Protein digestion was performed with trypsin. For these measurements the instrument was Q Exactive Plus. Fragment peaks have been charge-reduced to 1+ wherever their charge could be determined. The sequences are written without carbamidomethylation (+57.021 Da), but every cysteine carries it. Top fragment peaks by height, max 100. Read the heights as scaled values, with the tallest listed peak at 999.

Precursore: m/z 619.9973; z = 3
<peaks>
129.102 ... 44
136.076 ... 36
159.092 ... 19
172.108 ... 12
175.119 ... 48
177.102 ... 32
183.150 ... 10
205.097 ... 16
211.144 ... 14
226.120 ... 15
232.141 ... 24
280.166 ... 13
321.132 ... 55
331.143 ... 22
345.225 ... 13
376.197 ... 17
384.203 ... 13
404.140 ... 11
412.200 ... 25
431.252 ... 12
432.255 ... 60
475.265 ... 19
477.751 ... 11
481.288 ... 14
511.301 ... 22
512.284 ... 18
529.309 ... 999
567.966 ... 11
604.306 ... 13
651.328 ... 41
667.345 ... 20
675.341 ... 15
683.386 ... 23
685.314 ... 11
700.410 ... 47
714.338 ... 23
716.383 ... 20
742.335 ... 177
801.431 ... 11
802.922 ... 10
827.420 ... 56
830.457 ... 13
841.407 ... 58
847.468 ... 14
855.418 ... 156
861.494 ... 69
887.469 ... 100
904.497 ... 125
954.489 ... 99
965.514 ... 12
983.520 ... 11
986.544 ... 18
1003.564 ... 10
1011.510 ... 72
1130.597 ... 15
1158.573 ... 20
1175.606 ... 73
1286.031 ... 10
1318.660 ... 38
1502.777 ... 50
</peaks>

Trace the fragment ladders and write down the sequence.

Precursor (3+) at m/z 619.9973: neutral mass 1856.970 Da.

The y series is read from the C-terminus and starts from water plus a proton (19.018):
y1 175.119: +156.101 = R
y2 232.141: +57.022 = G
y3 345.225: +113.084 = L/I
y4 432.255: +87.030 = S
y5 529.309: +97.054 = P
y6 700.410: +171.101 = K(+43.01)
y7 847.468: +147.058 = F
y8 904.497: +57.029 = G
y9 1003.564: +99.067 = V
Between the last y ion and the whole peptide (MH+): 854.41 = an unresolved gap

b series, read from the N-terminus, beginning at a proton (1.007):
b2 211.144: +210.137 = a gap, perhaps L/I + P
b ion 685.314: +474.170 = an unresolved gap
b ion 742.335: +57.021 = G
b ion 855.418: +113.083 = L/I
b ion 954.489: +99.071 = V
b ion 1011.510: +57.021 = G
b ion 1158.573: +147.063 = F

Partial sequence: {210.137}{474.170}GLVGFK[Carbamyl]PSLGR. L = Leu or Ile.

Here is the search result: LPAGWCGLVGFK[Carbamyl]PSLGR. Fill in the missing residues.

- LP: calculated 210.137, observed 210.137
- AGWC[Carbamidomethyl]: calculated 474.169, observed 474.170
Calculated mass 1856.972 Da; observed 1856.970 Da.

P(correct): 90%
Ion assignments:
- y5, 529.309
- b7, 742.335
- b8, 855.418
- y8, 904.497
- y8-17, 887.469
- b9, 954.489
- b10, 1011.510
- y4, 432.255
- a8, 827.420
- y13-17, 1502.777
- y1, 175.119
- y6, 700.410
- int. GF-28, 177.102
- int. PAGW, 412.200
- y2, 232.141
- a7, 714.338
- y6-17, 683.386
- y5-18, 511.301
- int. CGL, 331.143
- b11, 1158.573
- imm W, 159.092
- int. VGFK[Carbamyl], 475.265
- y9-17, 986.544
- y5-17, 512.284
- int. GFK[Carbamyl], 376.197
- int. GF, 205.097
- int. PAG, 226.120
- b2, 211.144
- y7, 847.468
- y7-17, 830.457
- y3, 345.225
- int. GWC, 404.140
- b6, 685.314
- a2, 183.150
- y9, 1003.564